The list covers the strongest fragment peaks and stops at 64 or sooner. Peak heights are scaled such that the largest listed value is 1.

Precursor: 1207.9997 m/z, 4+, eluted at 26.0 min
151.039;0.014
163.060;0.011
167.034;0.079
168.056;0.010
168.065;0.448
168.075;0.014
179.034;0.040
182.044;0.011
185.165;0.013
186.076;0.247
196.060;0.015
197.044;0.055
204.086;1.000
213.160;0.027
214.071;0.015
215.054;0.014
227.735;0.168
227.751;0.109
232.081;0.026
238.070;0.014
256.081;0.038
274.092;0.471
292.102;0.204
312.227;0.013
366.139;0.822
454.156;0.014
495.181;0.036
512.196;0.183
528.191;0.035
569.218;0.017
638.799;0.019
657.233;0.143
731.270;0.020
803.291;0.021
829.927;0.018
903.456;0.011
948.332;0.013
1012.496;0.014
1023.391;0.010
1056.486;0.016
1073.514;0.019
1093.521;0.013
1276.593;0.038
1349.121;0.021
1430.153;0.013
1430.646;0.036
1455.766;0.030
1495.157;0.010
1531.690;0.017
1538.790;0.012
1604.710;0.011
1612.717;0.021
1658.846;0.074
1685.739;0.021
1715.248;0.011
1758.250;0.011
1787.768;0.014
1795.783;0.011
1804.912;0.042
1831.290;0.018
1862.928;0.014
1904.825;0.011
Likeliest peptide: VLVAPPSEEAN[Glycan:HexNAc6Hex7Fuc1NeuAc3]TTK as its M+1 isotope
Confidence: probable
Modifications: an N-glycan of composition HexNAc6Hex7Fuc1NeuAc3 on N11 | Molecular formula: C192H315N25O116 | Calculated monoisotopic mass: 4826.9518 Da | Stretches of unproven order: V1-L2, P5-K14
Peak annotations:
mz,ion
168.065,oxonium HexNAc-2H2O
185.165,a2
186.076,oxonium HexNAc-H2O
204.086,oxonium HexNAc
213.160,b2
274.092,oxonium NeuAc-H2O
292.102,oxonium NeuAc
312.227,b3
366.139,oxonium HexHexNAc
512.196,oxonium HexHexNAcFuc
528.191,oxonium Hex2HexNAc
657.233,oxonium HexHexNAcNeuAc
829.927,Y1 2+
1012.496,Y3 2+
1056.486,y10-NH3
1073.514,y10
1093.521,Y4 2+
1455.766,Y0
1658.846,Y1
1804.912,Y1+Fuc

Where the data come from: Proteolysis was carried out with trypsin. Method used for fragmentation: HCD.